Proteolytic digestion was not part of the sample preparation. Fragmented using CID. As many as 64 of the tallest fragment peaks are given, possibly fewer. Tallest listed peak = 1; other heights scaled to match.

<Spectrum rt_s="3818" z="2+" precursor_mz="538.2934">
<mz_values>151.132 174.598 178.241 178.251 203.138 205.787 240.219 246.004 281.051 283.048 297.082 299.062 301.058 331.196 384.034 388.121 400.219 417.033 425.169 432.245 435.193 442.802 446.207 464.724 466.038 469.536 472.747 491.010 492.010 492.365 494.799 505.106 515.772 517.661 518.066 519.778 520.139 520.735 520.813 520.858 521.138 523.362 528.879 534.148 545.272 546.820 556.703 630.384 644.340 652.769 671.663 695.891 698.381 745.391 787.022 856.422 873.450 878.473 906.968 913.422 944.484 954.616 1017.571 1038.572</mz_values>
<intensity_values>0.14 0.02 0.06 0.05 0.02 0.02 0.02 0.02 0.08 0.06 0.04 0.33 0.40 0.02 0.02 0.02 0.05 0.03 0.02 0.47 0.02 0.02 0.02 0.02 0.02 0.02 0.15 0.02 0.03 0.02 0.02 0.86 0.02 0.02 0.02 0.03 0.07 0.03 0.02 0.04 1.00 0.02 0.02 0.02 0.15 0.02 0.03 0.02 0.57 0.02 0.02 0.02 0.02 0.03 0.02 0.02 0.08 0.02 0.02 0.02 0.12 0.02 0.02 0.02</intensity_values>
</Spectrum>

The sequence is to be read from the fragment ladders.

Precursor m/z 538.2934 at 2+ works out to 1074.572 Da neutral mass.

y ladder (C-terminus first), start = water + proton (19.018):
y2 203.138: +184.120 = possibly A + L/I (order not shown)
y3 331.196: +128.058 = Q
y4 432.245: +101.049 = T
y6 630.384: +198.139 = tentatively V + V
Last y ion to MH+: 445.20 = unidentified residues

b series (read from the N-terminus; start 1.007, a proton):
b(n) 446.207: +445.200 = unidentified residues
b(n) 545.272: +99.065 = V
b(n) 644.340: +99.068 = V
b(n) 745.391: +101.051 = T
b(n) 873.450: +128.059 = Q
b(n) 944.484: +71.034 = A
Last b ion to MH+ minus water: 113.08 = L/I

From these steps alone: <gap 445.200>VVTQAL. Leu and Ile weigh the same, so both are written L.

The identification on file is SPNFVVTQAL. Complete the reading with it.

445.200 = SPNF (calculated 445.196)
Peptide mass: 1074.571 Da (calculated).

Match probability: 0.99
Matched peaks: 644.340 (b6) | 432.245 (y4) | 545.272 (b5) | 944.484 (b9) | 873.450 (b8) | 400.219 (int VTQA) | 745.391 (b7) | 331.196 (y3) | 203.138 (y2) | 446.207 (b4) | 856.422 (b8-NH3) | 630.384 (y6)